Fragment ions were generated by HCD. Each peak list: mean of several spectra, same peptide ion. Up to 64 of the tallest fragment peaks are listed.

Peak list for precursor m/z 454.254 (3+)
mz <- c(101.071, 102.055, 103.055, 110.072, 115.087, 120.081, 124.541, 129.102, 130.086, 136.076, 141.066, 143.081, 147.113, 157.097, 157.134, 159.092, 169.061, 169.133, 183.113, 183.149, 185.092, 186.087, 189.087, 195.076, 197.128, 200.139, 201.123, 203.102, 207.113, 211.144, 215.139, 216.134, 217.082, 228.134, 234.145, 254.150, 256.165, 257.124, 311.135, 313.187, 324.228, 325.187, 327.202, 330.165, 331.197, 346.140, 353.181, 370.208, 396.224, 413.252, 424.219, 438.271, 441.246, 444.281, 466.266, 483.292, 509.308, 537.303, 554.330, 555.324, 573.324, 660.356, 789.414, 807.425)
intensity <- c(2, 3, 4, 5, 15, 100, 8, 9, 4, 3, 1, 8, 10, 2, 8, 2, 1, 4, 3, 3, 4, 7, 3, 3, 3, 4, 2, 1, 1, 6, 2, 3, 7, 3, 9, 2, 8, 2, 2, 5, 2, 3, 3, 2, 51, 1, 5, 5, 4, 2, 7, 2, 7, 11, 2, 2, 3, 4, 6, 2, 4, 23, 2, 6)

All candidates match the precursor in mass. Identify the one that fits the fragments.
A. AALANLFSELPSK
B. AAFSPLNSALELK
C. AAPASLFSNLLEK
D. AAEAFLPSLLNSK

Answer: A (AALANLFSELPSK).

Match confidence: confident, 99%
Fragment matches:
120.081 → Imm-F
331.197 → y3
660.356 → y6
115.087 → a2
444.281 → y4
147.113 → y1
234.145 → y2
129.102 → y1-H2O
256.165 → b3
143.081 → b2
217.082 → int(SE)
186.087 → int(AN)
441.246 → b5
424.219 → b5-NH3
554.330 → b6
807.425 → y7
211.144 → int(LP)
313.187 → y3-H2O
370.208 → int(ALAN)
130.086 → y1-NH3
200.139 → int(NL-CO)
537.303 → b6-NH3
185.092 → int(PS)
573.324 → y5
183.149 → int(LP-CO)
327.202 → b4
189.087 → int(SE-CO)
228.134 → int(NL)
102.055 → Imm-E
216.134 → y2-H2O
789.414 → y7-H2O
157.097 → y3-H2O++
330.165 → int(SEL)
413.252 → a5
555.324 → b6 13C